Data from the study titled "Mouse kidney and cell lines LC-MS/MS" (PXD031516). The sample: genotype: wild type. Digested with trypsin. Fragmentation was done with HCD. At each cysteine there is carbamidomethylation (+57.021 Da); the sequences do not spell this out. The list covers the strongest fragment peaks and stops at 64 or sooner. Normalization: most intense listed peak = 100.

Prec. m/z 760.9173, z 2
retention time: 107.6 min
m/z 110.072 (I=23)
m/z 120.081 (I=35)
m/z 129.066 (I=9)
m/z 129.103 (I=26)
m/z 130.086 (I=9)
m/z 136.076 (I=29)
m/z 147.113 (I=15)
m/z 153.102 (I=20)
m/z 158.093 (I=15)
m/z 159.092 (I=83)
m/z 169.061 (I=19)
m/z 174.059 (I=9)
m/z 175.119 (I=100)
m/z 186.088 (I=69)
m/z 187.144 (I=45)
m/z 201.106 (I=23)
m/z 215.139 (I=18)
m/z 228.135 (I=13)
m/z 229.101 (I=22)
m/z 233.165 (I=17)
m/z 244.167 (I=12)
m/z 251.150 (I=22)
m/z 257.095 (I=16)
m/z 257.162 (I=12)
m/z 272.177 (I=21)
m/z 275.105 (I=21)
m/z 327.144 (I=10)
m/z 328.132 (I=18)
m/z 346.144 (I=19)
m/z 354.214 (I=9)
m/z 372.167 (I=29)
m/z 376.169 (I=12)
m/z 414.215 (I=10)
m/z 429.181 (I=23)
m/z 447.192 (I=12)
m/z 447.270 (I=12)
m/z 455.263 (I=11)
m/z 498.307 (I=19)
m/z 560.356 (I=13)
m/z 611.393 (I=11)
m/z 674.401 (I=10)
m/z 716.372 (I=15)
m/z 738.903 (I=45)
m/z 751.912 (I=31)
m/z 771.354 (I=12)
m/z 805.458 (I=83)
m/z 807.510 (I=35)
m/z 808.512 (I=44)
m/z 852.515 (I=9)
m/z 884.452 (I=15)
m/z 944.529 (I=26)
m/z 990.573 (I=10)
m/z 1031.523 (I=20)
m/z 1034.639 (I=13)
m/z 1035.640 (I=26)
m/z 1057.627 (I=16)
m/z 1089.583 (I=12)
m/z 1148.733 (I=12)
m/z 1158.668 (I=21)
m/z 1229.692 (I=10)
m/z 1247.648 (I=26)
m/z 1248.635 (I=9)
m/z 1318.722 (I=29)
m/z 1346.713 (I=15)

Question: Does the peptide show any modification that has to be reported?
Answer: Yes, it is modified: acetylation on the N-terminus.

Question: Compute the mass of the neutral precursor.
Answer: Taking the proton mass 1.00728 off the m/z and then multiplying by 2 gives 1519.820 Da.

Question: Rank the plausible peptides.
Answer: (+42.01)-MTATLRPYLSAVR, confident, 99%

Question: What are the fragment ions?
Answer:
* 175.119 = y1+
* 805.458 = y7+
* 174.059 = b1+
* 275.105 = b2+
* 346.144 = b3+
* 447.192 = b4+
* 716.372 = b6+
* 1089.583 = b9+
* 1247.648 = b11+
* 1346.713 = b12+
* 158.093 = y1-NH3+
* 257.162 = y2-NH3+
* 944.529 = y8-NH3+
* 1057.627 = y9-NH3+
* 1158.668 = y10-NH3+
* 1229.692 = y11-NH3+
* 257.095 = b2-H2O+
* 328.132 = b3-H2O+
* 429.181 = b4-H2O+
* 1318.722 = a12+
* 751.912 = p-H2O++
* 136.076 = Y immonium
Further peaks fit a co-eluting peptide: GQWINLPVLHLTK [z=2] - y1+ 147.113, b2+ 186.088, b3+ 372.167, y4+ 498.307, y5+ 611.393, y7+ 807.510, y9+ 1034.639